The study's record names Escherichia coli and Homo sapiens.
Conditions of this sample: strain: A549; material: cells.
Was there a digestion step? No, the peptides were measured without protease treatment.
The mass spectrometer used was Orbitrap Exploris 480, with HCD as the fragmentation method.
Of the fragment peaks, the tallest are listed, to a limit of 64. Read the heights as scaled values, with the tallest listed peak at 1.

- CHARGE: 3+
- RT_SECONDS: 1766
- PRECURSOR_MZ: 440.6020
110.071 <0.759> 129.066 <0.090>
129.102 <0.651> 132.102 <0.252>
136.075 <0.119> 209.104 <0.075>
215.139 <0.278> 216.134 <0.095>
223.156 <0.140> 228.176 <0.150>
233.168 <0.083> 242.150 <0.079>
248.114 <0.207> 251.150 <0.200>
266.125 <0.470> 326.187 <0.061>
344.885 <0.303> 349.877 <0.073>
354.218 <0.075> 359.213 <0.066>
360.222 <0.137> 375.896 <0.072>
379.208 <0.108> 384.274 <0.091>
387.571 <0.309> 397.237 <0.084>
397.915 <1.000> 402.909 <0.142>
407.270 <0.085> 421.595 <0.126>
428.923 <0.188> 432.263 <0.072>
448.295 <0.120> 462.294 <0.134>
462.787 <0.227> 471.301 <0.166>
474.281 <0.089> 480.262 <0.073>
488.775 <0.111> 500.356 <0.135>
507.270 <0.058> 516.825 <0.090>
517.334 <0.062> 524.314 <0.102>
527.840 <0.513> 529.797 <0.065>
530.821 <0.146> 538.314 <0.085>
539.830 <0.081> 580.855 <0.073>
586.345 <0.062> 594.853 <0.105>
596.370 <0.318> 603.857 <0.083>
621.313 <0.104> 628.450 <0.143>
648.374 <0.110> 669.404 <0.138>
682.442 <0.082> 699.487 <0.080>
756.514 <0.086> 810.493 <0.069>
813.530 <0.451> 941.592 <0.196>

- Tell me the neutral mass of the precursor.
  By the relation M = (m/z − 1.00728) × 3, M is 1318.784 Da.

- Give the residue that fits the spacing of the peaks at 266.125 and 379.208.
  The residue matching the gap of 113.083 is leucine or isoleucine (L/I), residue mass 113.084.

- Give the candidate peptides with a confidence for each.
  GAHLQGGAKRVII 0.99

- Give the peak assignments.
  imm(H): 110.071
b2: 129.066
y1: 132.102
internal AH: 209.104
internal HL-28: 223.156
internal LQ: 242.150
b3-18: 248.114
internal HL: 251.150
b3: 266.125
b4: 379.208
internal KRV: 384.274
y11^3+: 397.915
y8^2+: 407.270
y12^3+: 421.595
y9-17^2+: 462.787
y9^2+: 471.301
b10-17^2+: 480.262
b10^2+: 488.775
y4: 500.356
b5: 507.270
y10^2+: 527.840
b11-17^2+: 529.797
b11^2+: 538.314
b12-17^2+: 586.345
b12^2+: 594.853
y11^2+: 596.370
b7: 621.313
y5: 628.450
y6: 699.487
y7: 756.514
y8: 813.530
y9: 941.592